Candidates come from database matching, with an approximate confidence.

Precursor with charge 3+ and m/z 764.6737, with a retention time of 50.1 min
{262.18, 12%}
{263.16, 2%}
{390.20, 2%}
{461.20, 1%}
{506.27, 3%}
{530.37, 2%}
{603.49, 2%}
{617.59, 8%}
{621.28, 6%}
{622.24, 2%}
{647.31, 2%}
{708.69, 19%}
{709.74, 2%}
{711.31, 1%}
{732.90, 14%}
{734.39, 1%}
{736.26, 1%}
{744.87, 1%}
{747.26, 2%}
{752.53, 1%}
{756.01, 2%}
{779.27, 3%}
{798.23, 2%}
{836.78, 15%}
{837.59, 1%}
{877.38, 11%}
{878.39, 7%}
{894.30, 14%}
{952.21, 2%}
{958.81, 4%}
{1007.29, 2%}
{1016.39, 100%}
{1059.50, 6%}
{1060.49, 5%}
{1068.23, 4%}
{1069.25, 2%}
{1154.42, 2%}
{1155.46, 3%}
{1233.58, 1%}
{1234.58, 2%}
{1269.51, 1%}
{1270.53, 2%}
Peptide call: [TMT6plex]-C[Carbamidomethyl]AWDDLSRPPEDDEDSR
How sure: 99%
Elemental formula: C91[13C]4H143N26[15N]O37S; Theoretical neutral mass: 2290.9963 Da; Precursor error: +1.3 ppm; Explained intensity: 74%; Bond coverage: 8 of 16; Source protein: Suppressor of fused homolog (SUFU, Q9UMX1); Residues: 273-289; Protein's organism: Homo sapiens; Precursor neutral mass: 2290.999 Da; Residues whose order the peaks leave open: A2-W3, L6-R8, P9-E11, E14-D15, S16-R17
Peak identities:
{262.18, 12%} (y2)
{263.16, 2%} (?)
{390.20, 2%} (b1)
{461.20, 1%} (?)
{506.27, 3%} (y4)
{530.37, 2%} (y9++)
{603.49, 2%} (?)
{617.59, 8%} (b8++)
{621.28, 6%} (y5)
{622.24, 2%} (y5 isotope)
{647.31, 2%} (b3)
{708.69, 19%} (y12++)
{709.74, 2%} (?)
{711.31, 1%} (?)
{732.90, 14%} (?)
{734.39, 1%} (?)
{736.26, 1%} (y6)
{744.87, 1%} (?)
{747.26, 2%} (?)
{752.53, 1%} (?)
{756.01, 2%} (?)
{779.27, 3%} (?)
{798.23, 2%} (?)
{836.78, 15%} (b12++)
{837.59, 1%} (?)
{877.38, 11%} (b5)
{878.39, 7%} (b5 isotope)
{894.30, 14%} (b13++)
{952.21, 2%} (?)
{958.81, 4%} (?)
{1007.29, 2%} (?)
{1016.39, 100%} (b15++)
{1059.50, 6%} (?)
{1060.49, 5%} (?)
{1068.23, 4%} (?)
{1069.25, 2%} (?)
{1154.42, 2%} (?)
{1155.46, 3%} (?)
{1233.58, 1%} (b8)
{1234.58, 2%} (?)
{1269.51, 1%} (?)
{1270.53, 2%} (?)

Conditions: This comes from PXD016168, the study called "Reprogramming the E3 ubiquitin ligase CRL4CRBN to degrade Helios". This one is from Homo sapiens. Sample details: run type: fraction series; strain: Jurkat; material: cells; health: T-cell acute lymphoblastic leukemia cell line; time: 4 hours; tmt channels: vehicle (DMSO) x3, ALV1 1 µM, ALV2 1 µM; fraction: 2. Digested with trypsin. MS instrument: Orbitrap Fusion Lumos | fragmentation: CID. The fragment scans are low resolution (about ±0.5 m/z).